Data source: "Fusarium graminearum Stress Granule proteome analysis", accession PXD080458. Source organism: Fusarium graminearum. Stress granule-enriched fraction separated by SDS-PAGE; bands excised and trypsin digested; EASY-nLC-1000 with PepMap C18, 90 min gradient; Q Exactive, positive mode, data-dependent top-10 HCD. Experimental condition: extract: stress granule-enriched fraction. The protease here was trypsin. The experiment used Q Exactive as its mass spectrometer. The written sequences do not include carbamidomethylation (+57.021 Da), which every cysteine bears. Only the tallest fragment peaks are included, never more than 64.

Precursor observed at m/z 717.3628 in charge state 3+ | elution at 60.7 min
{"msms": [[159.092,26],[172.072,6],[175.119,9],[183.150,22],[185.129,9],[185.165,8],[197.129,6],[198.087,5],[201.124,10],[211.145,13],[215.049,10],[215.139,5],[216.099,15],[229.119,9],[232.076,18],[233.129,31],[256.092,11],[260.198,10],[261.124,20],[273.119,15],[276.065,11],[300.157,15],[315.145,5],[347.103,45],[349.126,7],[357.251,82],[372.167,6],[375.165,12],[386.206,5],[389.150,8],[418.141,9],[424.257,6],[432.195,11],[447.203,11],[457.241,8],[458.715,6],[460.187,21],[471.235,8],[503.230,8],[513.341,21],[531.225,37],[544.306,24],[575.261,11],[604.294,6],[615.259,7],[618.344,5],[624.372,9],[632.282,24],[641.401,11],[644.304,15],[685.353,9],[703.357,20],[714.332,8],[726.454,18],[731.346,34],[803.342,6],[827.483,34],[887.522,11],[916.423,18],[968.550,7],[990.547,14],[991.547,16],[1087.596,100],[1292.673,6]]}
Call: ACDIAITNGFPYWQGVPIK
Assignment confidence: high, 99%
Modified residues: only the fixed ones | Formula: C100H148N24O27S | Share of listed intensity explained: 78% | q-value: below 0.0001
Peak assignments:
- 159.09: imm W
- 172.07: int NG
- 183.15: int PI-28
- 185.13: int IA
- 197.13: int VP
- 198.09: int TN-18
- 201.12: int DI-28
- 211.15: int PI
- 215.14: int IT
- 216.10: int TN
- 229.12: int DI
- 232.08: b2
- 233.13: int PY-28
- 260.20: y2
- 261.12: int PY
- 273.12: int TNG
- 276.07: int CD
- 300.16: int DIA
- 315.15: int WQ
- 347.10: b3
- 357.25: y3
- 372.17: int WQG
- 386.21: int ITNG
- 389.15: int CDI
- 432.20: a4
- 447.20: int PYW
- 460.19: b4
- 471.24: int WQGV
- 503.23: a5
- 513.34: y5
- 531.23: b5
- 544.31: y9^2
- 575.26: int PYWQ
- 624.37: y6-17
- 632.28: int PYWQG
- 641.40: y6
- 644.30: b6
- 827.48: y7
- 916.42: b9
- 990.55: y8
- 991.55: y8 isotope
- 1087.60: y9